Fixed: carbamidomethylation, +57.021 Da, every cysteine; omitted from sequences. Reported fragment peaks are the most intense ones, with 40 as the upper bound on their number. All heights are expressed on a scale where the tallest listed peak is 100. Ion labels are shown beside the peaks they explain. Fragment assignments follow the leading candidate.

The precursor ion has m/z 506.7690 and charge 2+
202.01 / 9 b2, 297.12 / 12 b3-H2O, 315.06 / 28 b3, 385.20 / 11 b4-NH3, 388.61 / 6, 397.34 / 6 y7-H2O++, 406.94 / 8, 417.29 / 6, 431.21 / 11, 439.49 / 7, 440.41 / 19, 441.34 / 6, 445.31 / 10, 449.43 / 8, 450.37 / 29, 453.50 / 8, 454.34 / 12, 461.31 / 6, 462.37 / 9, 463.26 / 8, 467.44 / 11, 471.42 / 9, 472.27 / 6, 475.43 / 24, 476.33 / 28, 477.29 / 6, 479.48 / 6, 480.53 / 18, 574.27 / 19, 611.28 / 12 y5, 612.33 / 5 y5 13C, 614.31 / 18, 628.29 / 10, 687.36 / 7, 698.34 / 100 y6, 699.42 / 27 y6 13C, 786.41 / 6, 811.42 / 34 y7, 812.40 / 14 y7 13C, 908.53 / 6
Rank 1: NSISSTYLK
Certainty: firm, 99%
PTMs: none; Elemental formula: C44H73N11O16; Calculated monoisotopic mass: 1011.5237 Da; Error: -0.2 ppm; Explained intensity: 44%; Bonds covered: 3 of 8; Observed mass: 1011.523 Da

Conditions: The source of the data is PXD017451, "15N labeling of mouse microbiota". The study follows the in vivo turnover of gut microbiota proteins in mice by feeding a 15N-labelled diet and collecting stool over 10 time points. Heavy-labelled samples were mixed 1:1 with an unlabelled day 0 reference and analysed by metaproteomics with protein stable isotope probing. Protein digestion was performed with trypsin. The instrument in this experiment was LTQ Orbitrap Elite; ions were fragmented by CID. Fragment masses are of low resolution, good to about 0.5 m/z.